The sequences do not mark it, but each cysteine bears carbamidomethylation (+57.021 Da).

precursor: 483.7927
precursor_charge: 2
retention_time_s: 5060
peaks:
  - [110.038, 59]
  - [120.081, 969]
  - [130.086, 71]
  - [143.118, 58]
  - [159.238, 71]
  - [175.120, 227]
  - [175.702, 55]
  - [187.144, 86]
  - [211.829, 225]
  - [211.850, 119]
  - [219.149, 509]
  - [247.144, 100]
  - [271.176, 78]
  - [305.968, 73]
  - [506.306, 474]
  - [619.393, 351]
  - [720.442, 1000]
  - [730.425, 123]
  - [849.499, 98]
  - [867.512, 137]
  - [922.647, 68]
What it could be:
#1 VFTIAFIR - confident
PTMs: none; Monoisotopic mass: 965.5698 Da; Mass error: +1.0 ppm; Cleavages seen: 5 of 7; Protein match: Hydroxyacid dehydrogenase (CD630_28110, Q183P7); Residues: 253-260; Protein's organism: Clostridioides difficile; Precursor neutral mass: 965.571 Da; Order not fixed by the main ion series: A5-I7
Peaks accounted for:
immonium F 120.081
y1 175.120
a2 219.149
b2 247.144
y2-17 271.176
y4 506.306
y5 619.393
y6 720.442
y7-18 849.499
y7 867.512

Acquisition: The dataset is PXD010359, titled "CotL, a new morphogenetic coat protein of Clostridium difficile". The sample was obtained from Clostridioides difficile 630. Recorded for this sample: strain: 630; material: spores; extract: total spore proteins, urea 8 M. Enzyme: trypsin. The instrument was Q Exactive HF, and the fragmentation method was HCD.